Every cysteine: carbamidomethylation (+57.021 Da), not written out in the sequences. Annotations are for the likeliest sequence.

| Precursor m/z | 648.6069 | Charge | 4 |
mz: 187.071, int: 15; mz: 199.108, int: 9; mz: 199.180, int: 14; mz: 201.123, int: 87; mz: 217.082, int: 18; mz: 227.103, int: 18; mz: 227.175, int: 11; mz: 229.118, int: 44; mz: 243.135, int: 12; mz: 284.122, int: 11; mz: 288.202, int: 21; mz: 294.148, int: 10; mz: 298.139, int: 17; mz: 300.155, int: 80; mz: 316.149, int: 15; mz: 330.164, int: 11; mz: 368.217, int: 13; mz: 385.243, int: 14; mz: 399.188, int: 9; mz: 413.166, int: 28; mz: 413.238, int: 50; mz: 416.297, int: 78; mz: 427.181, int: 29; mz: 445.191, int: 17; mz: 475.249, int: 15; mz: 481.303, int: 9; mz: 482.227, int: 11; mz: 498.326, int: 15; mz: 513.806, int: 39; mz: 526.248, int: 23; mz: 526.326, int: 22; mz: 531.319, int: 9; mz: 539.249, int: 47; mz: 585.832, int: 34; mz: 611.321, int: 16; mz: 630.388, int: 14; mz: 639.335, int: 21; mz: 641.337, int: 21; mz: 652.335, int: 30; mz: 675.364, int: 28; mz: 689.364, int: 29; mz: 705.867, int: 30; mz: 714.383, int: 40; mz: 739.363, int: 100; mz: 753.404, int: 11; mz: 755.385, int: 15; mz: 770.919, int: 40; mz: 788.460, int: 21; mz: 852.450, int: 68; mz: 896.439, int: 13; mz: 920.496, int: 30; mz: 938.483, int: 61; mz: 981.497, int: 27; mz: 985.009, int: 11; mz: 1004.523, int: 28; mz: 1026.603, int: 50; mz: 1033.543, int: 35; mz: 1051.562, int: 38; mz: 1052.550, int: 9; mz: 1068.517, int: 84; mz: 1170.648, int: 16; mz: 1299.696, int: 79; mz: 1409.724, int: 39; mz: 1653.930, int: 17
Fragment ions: y3 416.30, y4 531.32, y5 630.39, y9 1026.60, y9(2+) 513.81, y11 1170.65, y11(2+) 585.83, y12 1299.70, y13(2+) 714.38, y14(2+) 770.92, y15 1653.93, y17(2+) 920.50, y18(2+) 985.01, y19(2+) 1033.54, y19(3+) 689.36, b3 300.16, b4 413.24, b5 526.33, b9 938.48, b10 1051.56, b19(2+) 981.50, y12-18(2+) 641.34, y13-18 1409.72, y13-17(2+) 705.87, a4 385.24, a5 498.33, internal-GE 187.07, internal-PE-28 199.11, internal-LL-28 199.18, internal-DL-28 201.12, internal-PE 227.10, internal-LL 227.18, internal-DL 229.12, internal-EL 243.14, internal-PEG 284.12, internal-PEGE 413.17, internal-PEGEL 526.25, internal-PEGELL 639.34
Top candidate: IGELLPEGELLQEGSPGNKVDLRK (99%)
Error: +0.7 ppm
Explained intensity: 65%
Measured neutral mass: 2590.398 Da

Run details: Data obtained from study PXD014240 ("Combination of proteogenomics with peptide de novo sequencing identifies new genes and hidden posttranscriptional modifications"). The sample was obtained from Sordaria macrospora. Recorded for this sample: strain: R19027 (wild type); genotype: wild type; genome: PRJNA391581; material: mycelium; time: 7 days; medium: BMM liquid medium; method: trypsin digestion, pH 8. Proteins were digested with trypsin.